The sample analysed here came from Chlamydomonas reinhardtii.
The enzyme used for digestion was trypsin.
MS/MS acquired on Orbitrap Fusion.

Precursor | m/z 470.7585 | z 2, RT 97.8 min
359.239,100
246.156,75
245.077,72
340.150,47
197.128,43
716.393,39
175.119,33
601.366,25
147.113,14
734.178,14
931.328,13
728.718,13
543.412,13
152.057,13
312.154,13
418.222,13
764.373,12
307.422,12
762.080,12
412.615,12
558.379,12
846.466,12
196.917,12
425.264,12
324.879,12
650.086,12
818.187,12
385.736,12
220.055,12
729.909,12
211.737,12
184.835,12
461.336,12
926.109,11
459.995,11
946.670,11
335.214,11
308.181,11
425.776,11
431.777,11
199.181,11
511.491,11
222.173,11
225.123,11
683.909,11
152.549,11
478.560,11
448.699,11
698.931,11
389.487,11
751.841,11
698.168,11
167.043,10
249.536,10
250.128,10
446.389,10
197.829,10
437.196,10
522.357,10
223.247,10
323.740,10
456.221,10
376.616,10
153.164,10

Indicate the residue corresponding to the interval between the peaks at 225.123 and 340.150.
The gap equals 115.027 and corresponds to aspartate (D), which has a residue mass of 115.027.

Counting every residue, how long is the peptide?
It contains 8 residues.

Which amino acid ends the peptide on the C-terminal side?
Arginine (R).

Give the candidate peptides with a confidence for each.
#1 [Gln->pyro-Glu]-QIDELLAR	near certain

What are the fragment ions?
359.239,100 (y3)
246.156,75 (y2)
245.077,72 (?)
340.150,47 (b3)
197.128,43 (a2)
716.393,39 (y6)
175.119,33 (y1)
601.366,25 (y5)
147.113,14 (?)
734.178,14 (?)
931.328,13 (?)
728.718,13 (?)
543.412,13 (?)
152.057,13 (?)
312.154,13 (a3)
418.222,13 (?)
764.373,12 (?)
307.422,12 (?)
762.080,12 (?)
412.615,12 (?)
558.379,12 (?)
846.466,12 (?)
196.917,12 (?)
425.264,12 (?)
324.879,12 (?)
650.086,12 (?)
818.187,12 (?)
385.736,12 (?)
220.055,12 (?)
729.909,12 (?)
211.737,12 (?)
184.835,12 (?)
461.336,12 (?)
926.109,11 (?)
459.995,11 (?)
946.670,11 (?)
335.214,11 (?)
308.181,11 (?)
425.776,11 (?)
431.777,11 (?)
199.181,11 (?)
511.491,11 (?)
222.173,11 (?)
225.123,11 (b2)
683.909,11 (?)
152.549,11 (?)
478.560,11 (?)
448.699,11 (?)
698.931,11 (?)
389.487,11 (?)
751.841,11 (?)
698.168,11 (?)
167.043,10 (?)
249.536,10 (?)
250.128,10 (?)
446.389,10 (?)
197.829,10 (?)
437.196,10 (?)
522.357,10 (?)
223.247,10 (?)
323.740,10 (?)
456.221,10 (?)
376.616,10 (?)
153.164,10 (?)